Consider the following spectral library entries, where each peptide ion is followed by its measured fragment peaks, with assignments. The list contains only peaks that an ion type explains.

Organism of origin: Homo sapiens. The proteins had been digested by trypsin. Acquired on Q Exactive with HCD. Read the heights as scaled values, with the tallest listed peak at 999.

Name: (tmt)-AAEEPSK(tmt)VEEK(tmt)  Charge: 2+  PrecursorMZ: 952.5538
230.171 -> 999 = cleaved tag
273.213 -> 147 = a1
301.208 -> 295 = b1
344.250 -> 82 = a2
372.245 -> 233 = b2
376.276 -> 364 = y1
501.288 -> 405 = b3
505.319 -> 236 = y2
586.338 -> 65 = b7 2+
602.335 -> 184 = a4
630.331 -> 598 = b4
634.364 -> 168 = y3
637.891 -> 464 = y7 2+
700.396 -> 92 = b9 2+
702.414 -> 112 = y8 2+
733.430 -> 159 = y4
764.915 -> 105 = b10 2+
802.451 -> 136 = y10 2+
814.418 -> 53 = b6
943.549 -> 232 = precursor-H2O 2+
1090.693 -> 54 = y5
1171.676 -> 143 = b7
1270.734 -> 98 = b8
1274.776 -> 638 = y7
1399.787 -> 128 = b9
1403.822 -> 160 = y8
1528.824 -> 132 = b10
1532.864 -> 94 = y9
1603.896 -> 124 = y10
Confidence in the match: 99%

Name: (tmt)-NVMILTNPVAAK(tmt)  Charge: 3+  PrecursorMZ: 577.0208
104.053 -> 93 = Imm-M
169.134 -> 300 = int(PV-CO)
197.129 -> 163 = int(PV)
216.099 -> 40 = int(TN)
230.171 -> 427 = cleaved tag
268.166 -> 49 = int(PVA)
311.172 -> 39 = int(NPV)
344.213 -> 177 = b1
357.741 -> 56 = y5 2+
376.276 -> 486 = y1
415.288 -> 96 = a2
443.282 -> 436 = b2
447.314 -> 446 = y2
518.351 -> 999 = y3
574.323 -> 932 = b3
617.422 -> 214 = y4
659.414 -> 95 = a4
687.407 -> 824 = b4
714.473 -> 340 = y5
800.492 -> 265 = b5
883.529 -> 153 = b6-H2O
901.540 -> 107 = b6
1015.584 -> 98 = b7
Confidence in the match: 99%

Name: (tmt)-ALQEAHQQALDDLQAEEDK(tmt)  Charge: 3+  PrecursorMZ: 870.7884
101.071 -> 133 = Imm-Q
110.072 -> 999 = Imm-H
209.104 -> 83 = int(AH)
230.171 -> 758 = cleaved tag
257.125 -> 68 = int(QQ)
266.125 -> 83 = int(HQ)
273.213 -> 69 = a1
301.208 -> 174 = b1
376.277 -> 856 = y1
414.292 -> 115 = b2
440.249 -> 341 = b6 2+
491.305 -> 226 = y2
504.279 -> 576 = b7 2+
542.353 -> 189 = b3
559.798 -> 95 = b8-NH3 2+
568.308 -> 676 = b8 2+
595.318 -> 87 = b9-NH3 2+
603.826 -> 522 = b9 2+
620.346 -> 288 = y3
643.399 -> 113 = a4
660.363 -> 154 = b10 2+
671.395 -> 586 = b4
714.441 -> 91 = a5
717.882 -> 146 = b11 2+
731.384 -> 64 = y4-H2O
742.432 -> 897 = b5
749.390 -> 347 = y4
766.885 -> 143 = b12-NH3 2+
775.396 -> 457 = b12 2+
820.427 -> 581 = y5
851.499 -> 159 = a6
879.493 -> 348 = b6
930.478 -> 83 = y6-H2O
931.462 -> 197 = y6-NH3
948.485 -> 232 = y6
1007.547 -> 103 = b7
1061.570 -> 177 = y7
1176.598 -> 151 = y8
1291.622 -> 169 = y9
1404.704 -> 122 = y10
1475.753 -> 105 = y11
1586.778 -> 74 = y12-NH3
Confidence in the match: 99%

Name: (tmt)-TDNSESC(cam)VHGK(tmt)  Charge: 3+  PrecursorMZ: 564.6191
102.056 -> 57 = Imm-E
110.072 -> 350 = Imm-H
133.044 -> 87 = Imm-C(cam)
230.171 -> 999 = cleaved tag
285.682 -> 153 = y3 2+
376.277 -> 364 = y1
433.299 -> 455 = y2
446.246 -> 68 = b2
560.293 -> 67 = b3
570.359 -> 257 = y3
647.323 -> 60 = b4
776.357 -> 109 = b5
863.393 -> 79 = b6
1023.425 -> 105 = b7
Confidence in the match: 99%

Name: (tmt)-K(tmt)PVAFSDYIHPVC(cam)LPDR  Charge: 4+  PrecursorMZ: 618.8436
110.072 -> 999 = Imm-H
120.081 -> 173 = Imm-F
136.076 -> 200 = Imm-Y
169.134 -> 112 = int(PV-CO)
175.119 -> 164 = y1
197.129 -> 47 = int(PV)
230.171 -> 295 = cleaved tag
235.121 -> 33 = int(HP)
294.219 -> 38 = b1 2+
357.160 -> 66 = int(PVC(cam))
370.173 -> 55 = y3-NH3
387.199 -> 54 = y3
392.279 -> 28 = b3 2+
427.797 -> 54 = b4 2+
488.246 -> 27 = y8-H2O 2+
500.285 -> 27 = y4
501.335 -> 43 = b5 2+
544.849 -> 23 = b6 2+
587.432 -> 70 = b1
593.355 -> 29 = b7-H2O 2+
602.364 -> 666 = b7 2+
660.314 -> 135 = y5
683.893 -> 164 = b8 2+
740.434 -> 41 = b9 2+
759.384 -> 84 = y6
856.436 -> 334 = y7
993.495 -> 39 = y8
1203.718 -> 58 = b7
1366.775 -> 23 = b8
Confidence in the match: 99%

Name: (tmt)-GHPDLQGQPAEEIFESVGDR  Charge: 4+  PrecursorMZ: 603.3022
101.071 -> 112 = Imm-Q
102.056 -> 419 = Imm-E
110.072 -> 126 = Imm-H
120.081 -> 999 = Imm-F
141.103 -> 124 = int(PA-CO)
158.092 -> 95 = y1-NH3
169.098 -> 165 = int(PA)
175.119 -> 328 = y1
213.087 -> 101 = int(PD)
230.171 -> 305 = cleaved tag
241.083 -> 102 = int(EE-H2O)
259.092 -> 110 = int(EE)
277.119 -> 77 = int(FE)
298.140 -> 213 = int(PAE)
318.670 -> 200 = b4 2+
330.138 -> 80 = y3-NH3
347.168 -> 112 = y3
375.212 -> 102 = b5 2+
424.253 -> 282 = b2
427.184 -> 169 = int(PAEE)
439.242 -> 212 = b6 2+
446.234 -> 143 = y4
467.752 -> 146 = b7 2+
531.782 -> 448 = b8 2+
533.270 -> 323 = y5
636.329 -> 190 = b4
662.308 -> 226 = y6
809.380 -> 394 = y7
831.389 -> 80 = y15 2+
877.483 -> 118 = b6
922.465 -> 85 = y8
1062.557 -> 282 = b8
Confidence in the match: 99%